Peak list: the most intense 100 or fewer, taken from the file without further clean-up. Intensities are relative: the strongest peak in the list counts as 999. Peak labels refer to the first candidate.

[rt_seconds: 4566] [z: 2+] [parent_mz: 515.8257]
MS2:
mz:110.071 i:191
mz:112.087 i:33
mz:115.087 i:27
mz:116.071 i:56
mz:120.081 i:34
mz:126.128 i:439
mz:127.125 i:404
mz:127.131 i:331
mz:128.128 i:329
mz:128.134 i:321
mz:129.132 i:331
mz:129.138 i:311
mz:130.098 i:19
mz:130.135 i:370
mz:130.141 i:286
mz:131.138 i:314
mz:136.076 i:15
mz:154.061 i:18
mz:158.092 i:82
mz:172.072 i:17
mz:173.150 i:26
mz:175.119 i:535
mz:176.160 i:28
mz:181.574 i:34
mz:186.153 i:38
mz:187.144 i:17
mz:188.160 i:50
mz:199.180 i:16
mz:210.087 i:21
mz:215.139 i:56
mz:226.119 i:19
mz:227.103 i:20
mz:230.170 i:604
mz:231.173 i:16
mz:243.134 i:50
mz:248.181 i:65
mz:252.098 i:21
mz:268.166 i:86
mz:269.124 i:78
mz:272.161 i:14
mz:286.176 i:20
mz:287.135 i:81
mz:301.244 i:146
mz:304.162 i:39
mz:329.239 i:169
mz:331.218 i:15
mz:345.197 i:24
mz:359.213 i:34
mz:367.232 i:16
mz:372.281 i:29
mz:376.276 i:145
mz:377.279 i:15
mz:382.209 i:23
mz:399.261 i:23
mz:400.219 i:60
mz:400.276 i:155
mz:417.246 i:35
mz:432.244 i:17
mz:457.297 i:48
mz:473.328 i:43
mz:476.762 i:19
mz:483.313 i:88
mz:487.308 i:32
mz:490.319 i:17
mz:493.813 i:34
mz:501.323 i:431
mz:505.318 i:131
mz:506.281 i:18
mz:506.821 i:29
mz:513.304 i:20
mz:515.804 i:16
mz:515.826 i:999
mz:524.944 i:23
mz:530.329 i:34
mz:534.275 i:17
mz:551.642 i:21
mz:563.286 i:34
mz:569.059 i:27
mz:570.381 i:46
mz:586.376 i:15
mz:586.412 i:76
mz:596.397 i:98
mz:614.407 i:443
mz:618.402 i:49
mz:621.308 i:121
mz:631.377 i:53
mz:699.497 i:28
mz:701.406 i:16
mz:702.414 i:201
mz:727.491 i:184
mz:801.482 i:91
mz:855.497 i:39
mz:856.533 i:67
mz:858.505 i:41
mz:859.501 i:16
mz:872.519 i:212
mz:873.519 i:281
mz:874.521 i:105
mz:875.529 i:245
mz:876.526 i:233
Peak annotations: 175.119 = y1 +R, 304.162 = y2 +E, 417.246 = y3 +L, 530.329 = y4 +L, 631.377 = y5 +T, 702.414 = y6 +A, 329.239 = b1 +(tmt)-V, 400.276 = b2 +A, 501.323 = b3 +T, 614.407 = b4 +L, 727.491 = b5 +L, 856.533 = b6 +E, 158.092 = y1-17, 287.135 = y2-17, 400.219 = y3-17, 513.304 = y4-17, 483.313 = b3-18, 596.397 = b4-18, 301.244 = a1, 372.281 = a2, 473.328 = a3, 586.412 = a4, 699.497 = a5, 506.821 = prec-18^2+, 515.826 = prec^2+, 187.144 = internal TL-28, 215.139 = internal TL, 243.134 = internal LE, 268.166 = internal ATL-18, 286.176 = internal ATL, 399.261 = internal ATLL, 112.087 = Imm-R-17, 230.170 = intact tag, 126.128 = tag reporter, 127.125 = tag reporter, 127.131 = tag reporter, 128.128 = tag reporter, 128.134 = tag reporter, 129.132 = tag reporter, 129.138 = tag reporter, 130.135 = tag reporter, 130.141 = tag reporter, 131.138 = tag reporter, 231.173 = intact tag M+1
ID: (tmt)-VATLLER (almost certain, 98%)
Elemental formula: C43[13C]4H84N11[15N]O13 | Calculated monoisotopic mass: 1029.6385 Da | Matched intensity: 74% | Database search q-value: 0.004 | Protein: Tyrosine-protein phosphatase non-receptor type 23 (Ptpn23, Q6PB44) | Species: Mus musculus | Precursor neutral mass: 1029.637 Da

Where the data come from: Sample species: Mus musculus. Experimental condition: strain: C57BL/6J background; material: hippocampus; time: postnatal day 20; extract: total proteome (phospho-enrichment flow-through), high-pH reversed-phase fraction; tmt mix: 5 control and 5 Ndr1/2 double knockout hippocampi; fraction: high-pH fraction 4. Peptides were generated by digestion with trypsin. Setup: Orbitrap Eclipse, HCD.